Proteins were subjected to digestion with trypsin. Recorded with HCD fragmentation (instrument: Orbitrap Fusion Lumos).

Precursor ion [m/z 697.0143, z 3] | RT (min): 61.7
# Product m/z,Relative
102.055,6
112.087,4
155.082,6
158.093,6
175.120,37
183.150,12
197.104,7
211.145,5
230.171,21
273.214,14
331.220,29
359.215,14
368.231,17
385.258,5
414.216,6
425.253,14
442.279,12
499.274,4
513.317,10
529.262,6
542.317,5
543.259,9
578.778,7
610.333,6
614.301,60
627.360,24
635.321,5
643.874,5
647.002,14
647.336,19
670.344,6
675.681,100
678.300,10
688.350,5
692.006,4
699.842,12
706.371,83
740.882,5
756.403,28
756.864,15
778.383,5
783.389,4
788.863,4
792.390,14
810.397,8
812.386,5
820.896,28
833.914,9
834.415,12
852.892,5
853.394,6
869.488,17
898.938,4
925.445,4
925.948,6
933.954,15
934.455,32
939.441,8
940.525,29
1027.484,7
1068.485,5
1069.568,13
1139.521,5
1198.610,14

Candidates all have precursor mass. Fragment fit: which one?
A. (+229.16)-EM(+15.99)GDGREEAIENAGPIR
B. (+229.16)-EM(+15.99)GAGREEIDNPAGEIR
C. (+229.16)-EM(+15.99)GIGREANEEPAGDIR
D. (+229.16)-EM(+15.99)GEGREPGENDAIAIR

Option A. How many b and y ions does each candidate match? 16 for A, 5 for B, 3 for C and 3 for D.

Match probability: 99%
Annotated peaks:
675.681 → p-CH4SO^3
706.371 → y13^2
614.301 → b4-CH4SO
175.120 → y1
331.220 → a1
940.525 → y9
756.403 → y7
627.360 → y6
230.171 → tag ion
869.488 → y8
368.231 → y3-NH3
792.390 → y15^2
425.253 → y4-NH3
359.215 → b1
1198.610 → y11
1069.568 → y10
183.150 → internal PI-CO
442.279 → y4
513.317 → y5
678.300 → b4
610.333 → y6-NH3
853.394 → b14^2 13C
155.082 → internal GP
102.055 → immonium E
158.093 → y1-NH3
852.892 → b14^2
385.258 → y3
211.145 → internal PI
788.863 → b12^2
783.389 → y15-H2O^2
112.087 → immonium R-NH3
499.274 → b3-CH4SO